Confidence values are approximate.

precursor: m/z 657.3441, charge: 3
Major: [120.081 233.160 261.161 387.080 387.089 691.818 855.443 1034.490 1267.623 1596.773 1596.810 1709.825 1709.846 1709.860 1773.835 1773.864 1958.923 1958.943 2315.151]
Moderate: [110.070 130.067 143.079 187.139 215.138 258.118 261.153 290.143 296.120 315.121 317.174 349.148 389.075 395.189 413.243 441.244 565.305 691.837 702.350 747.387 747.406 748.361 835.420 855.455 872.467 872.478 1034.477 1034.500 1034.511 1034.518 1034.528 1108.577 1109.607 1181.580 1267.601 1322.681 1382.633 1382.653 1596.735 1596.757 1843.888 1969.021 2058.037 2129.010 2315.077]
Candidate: FIITINSFGTELSKEDR - 0.50; alternatively FIITLNSFGTELSKEDR - 0.50
The sequence fits with Ile and with Leu.
Peak identities (top candidate): 120.081: imm. F, 261.161: b2, 290.143: y2, 691.837: y12^2, 747.406: y6, 748.361: y13^2, 855.443: y15^2, 1034.511: y9, 1181.580: y10, 1382.653: y12, 1596.773: y14, 1709.860: y15

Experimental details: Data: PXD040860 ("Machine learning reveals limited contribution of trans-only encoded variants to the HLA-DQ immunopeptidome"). This one is from Homo sapiens. Experimental condition: run type: fraction series; strain: IHW09061; material: HLA-homozygous B lymphoblastoid cells; medium: RPMI with 15% fetal bovine serum and sodium pyruvate; extract: HLA-DQ-bound peptides (SPVL3 antibody affinity eluate); fraction: RP-HPLC fraction 24. Proteolytic digestion was not part of the sample preparation. Instrument for these spectra: TripleTOF 5600.